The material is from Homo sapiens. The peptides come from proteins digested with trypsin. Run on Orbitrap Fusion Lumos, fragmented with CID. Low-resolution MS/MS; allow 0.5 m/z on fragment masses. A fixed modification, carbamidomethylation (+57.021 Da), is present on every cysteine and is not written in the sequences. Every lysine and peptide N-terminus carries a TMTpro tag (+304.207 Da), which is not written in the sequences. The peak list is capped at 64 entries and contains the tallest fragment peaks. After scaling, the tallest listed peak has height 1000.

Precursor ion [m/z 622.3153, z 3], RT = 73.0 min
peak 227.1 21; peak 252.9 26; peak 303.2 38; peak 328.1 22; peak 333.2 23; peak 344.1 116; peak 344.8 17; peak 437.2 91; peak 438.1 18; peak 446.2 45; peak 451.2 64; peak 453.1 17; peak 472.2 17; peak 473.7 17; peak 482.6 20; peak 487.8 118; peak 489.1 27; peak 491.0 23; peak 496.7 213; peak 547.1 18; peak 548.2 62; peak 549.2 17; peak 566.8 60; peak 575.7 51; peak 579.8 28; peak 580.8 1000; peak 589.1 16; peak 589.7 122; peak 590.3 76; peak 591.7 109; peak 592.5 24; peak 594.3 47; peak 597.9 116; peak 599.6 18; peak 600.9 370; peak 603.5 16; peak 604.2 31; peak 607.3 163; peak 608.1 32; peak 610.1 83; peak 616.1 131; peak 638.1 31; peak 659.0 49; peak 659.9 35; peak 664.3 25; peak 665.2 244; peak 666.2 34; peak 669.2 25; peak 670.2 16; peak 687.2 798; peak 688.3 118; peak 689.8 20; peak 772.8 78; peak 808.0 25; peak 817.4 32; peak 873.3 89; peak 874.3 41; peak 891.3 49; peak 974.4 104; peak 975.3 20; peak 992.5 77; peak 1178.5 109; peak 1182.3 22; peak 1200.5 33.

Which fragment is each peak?
| m/z | ion |
|---|---|
| 303.2 | y3+ |
| 489.1 | y4+ |
| 590.3 | y5+ |
| 687.2 | y6+ |
| 344.1 | y6++ |
| 873.3 | y7+ |
| 437.2 | y7++ |
| 974.4 | y8+ |
| 1200.5 | y10+ |
| 600.9 | y10++ |
| 665.2 | b3+ |
| 891.3 | b5+ |
| 992.5 | b6+ |
| 496.7 | b6++ |
| 1178.5 | b7+ |
| 589.7 | b7++ |
| 817.4 | b11++ |
| 591.7 | y10-H2O++ |
| 580.8 | b7-H2O++ |
| 772.8 | b10-H2O++ |
| 487.8 | y8++ or b6-H2O++ |
| 666.2 | b3+ iso1 |
| 688.3 | y6+ iso1 |
| 874.3 | y7+ iso1 |
| 975.3 | y8+ iso1 |

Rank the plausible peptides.
1. SLCPETWPTWAGR (0.99)